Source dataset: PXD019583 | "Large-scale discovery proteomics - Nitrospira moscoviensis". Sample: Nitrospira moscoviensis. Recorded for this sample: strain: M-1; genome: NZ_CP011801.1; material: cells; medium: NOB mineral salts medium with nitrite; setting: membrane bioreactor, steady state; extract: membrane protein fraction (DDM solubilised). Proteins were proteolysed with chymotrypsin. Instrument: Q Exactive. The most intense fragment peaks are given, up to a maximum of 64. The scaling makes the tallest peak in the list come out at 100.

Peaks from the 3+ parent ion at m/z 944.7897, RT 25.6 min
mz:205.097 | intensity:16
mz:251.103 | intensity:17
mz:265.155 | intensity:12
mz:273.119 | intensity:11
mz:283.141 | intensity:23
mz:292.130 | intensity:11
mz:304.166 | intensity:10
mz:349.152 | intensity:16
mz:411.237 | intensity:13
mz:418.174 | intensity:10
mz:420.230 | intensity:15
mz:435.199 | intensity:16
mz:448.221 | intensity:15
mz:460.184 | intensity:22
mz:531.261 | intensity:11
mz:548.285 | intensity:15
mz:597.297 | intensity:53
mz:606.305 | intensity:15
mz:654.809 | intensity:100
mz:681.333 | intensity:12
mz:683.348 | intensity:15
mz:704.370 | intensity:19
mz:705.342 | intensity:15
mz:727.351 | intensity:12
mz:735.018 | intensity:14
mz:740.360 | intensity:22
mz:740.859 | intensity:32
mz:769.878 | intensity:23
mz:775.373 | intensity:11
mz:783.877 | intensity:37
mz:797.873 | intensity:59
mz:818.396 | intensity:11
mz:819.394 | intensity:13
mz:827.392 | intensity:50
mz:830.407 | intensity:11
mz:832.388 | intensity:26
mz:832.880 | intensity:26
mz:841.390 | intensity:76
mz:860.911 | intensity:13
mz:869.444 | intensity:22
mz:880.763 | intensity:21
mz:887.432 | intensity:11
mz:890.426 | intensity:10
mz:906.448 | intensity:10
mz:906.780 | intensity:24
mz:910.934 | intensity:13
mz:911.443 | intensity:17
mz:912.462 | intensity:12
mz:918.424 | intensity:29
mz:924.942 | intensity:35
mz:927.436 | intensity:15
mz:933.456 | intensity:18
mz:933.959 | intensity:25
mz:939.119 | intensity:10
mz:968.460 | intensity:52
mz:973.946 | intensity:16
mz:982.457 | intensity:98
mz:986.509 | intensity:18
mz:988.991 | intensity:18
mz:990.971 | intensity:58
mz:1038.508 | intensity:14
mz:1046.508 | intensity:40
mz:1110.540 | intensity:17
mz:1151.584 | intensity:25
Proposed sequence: DYRFVGARNNDTANSPGQKQGSFGVF (high, 99%)
Theoretical neutral mass: 2831.3376 Da | Intensity explained: 56% | Bonds covered: 14 of 25 | Observed mass: 2831.347 Da | Residues the ladder does not order: Y2-R3, F4-V5, G6-N10, P16-G17, G21-G24, V25-F26
Labelled peaks:
654.81,b_11++
982.46,b_18++
841.39,b_15++
797.87,b_14++
597.30,b_10++
1046.51,b_19++
740.86,b_13++
918.42,b_17++
832.39,b_15-H2O++
832.88,b_15-NH3++
1151.58,y_11
906.78,y_25+++ M+1
283.14,int(PGQ)
869.44,y_8
251.10,a_2
1110.54,b_20++
435.20,b_3
973.95,b_18-NH3++
349.15,int(GSFG)
205.10,int(FG)
705.34,b_12++
411.24,int(PGQK)
681.33,b_5
265.16,y_2
292.13,int(GSF)
273.12,int(ANS)
531.26,b_9-H2O++
939.12,p-NH3+++
418.17,b_3-NH3
304.17,y_3-H2O
906.45,y_25+++